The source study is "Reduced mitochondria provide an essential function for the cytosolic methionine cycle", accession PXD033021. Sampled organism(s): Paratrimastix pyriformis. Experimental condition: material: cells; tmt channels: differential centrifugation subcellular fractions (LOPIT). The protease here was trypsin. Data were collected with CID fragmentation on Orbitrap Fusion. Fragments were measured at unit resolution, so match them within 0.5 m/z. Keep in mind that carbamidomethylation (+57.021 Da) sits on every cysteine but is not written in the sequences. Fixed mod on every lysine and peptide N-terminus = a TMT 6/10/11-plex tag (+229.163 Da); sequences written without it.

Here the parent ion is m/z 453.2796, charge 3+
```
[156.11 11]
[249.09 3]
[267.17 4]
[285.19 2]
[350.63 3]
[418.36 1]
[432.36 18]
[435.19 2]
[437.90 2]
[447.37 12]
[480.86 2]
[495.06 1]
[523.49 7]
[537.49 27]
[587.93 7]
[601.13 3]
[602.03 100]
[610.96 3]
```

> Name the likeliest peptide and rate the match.
1) LKYPIEH (very high)

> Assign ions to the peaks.
y1 156.11; y2-H2O 267.17; y2 285.19; b3(2+) 432.36; precursor-H2O(3+) 447.37; b5(2+) 537.49; b6(2+) 602.03

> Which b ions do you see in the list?
b3, b5 and b6.

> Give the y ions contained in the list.
y1 and y2.

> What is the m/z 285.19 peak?
m/z 285.19: y2, the last 2 residues (EH), charge 1+.

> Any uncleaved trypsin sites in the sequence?
The peptide has 1, after K2.